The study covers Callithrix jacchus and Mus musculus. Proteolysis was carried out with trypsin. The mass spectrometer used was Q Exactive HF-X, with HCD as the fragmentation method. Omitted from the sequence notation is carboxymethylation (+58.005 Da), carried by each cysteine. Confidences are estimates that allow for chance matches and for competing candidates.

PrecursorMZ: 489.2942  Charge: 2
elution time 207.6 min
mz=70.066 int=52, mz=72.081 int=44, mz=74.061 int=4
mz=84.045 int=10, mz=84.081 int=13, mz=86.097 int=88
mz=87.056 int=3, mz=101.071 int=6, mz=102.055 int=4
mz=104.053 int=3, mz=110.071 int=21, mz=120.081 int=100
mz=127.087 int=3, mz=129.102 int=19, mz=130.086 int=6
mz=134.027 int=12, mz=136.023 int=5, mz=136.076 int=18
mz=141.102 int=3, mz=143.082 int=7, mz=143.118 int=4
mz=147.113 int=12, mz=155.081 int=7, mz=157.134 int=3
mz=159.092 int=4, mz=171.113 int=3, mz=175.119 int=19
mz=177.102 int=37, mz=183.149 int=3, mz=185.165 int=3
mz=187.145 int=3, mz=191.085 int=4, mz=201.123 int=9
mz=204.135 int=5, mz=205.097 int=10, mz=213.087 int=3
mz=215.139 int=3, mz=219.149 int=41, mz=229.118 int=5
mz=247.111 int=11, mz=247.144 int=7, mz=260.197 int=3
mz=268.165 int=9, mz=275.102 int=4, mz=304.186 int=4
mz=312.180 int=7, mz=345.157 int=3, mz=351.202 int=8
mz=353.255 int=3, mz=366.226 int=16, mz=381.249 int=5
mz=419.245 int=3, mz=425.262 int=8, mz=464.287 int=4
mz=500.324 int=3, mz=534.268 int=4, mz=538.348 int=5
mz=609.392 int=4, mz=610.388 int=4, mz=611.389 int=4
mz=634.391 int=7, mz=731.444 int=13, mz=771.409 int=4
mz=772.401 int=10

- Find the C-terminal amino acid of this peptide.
  K, that is, lysine.

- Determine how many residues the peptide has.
  Residues: 9.

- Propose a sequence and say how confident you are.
    FVPGLLFGK | 99%

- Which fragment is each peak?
  147.113 y1
204.135 y2
351.202 y3
464.287 y4
634.391 y6
731.444 y7
366.226 y7^2
247.144 b2
129.102 y1-18
130.086 y1-17
219.149 a2
127.087 internal-PG-28
143.118 internal-GL-28
155.081 internal-PG
171.113 internal-GL
177.102 internal-FG-28
205.097 internal-FG
268.165 internal-PGL
381.249 internal-PGLL
70.066 imm. P
72.081 imm. V
84.081 imm. K-17
86.097 imm. L/I
120.081 imm. F

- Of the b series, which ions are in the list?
  b2.

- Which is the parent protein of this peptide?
  Glutathione S-transferase (GSTM5, U3CIR1, Callithrix jacchus), residues 203 to 211 (shared; other genes: 3).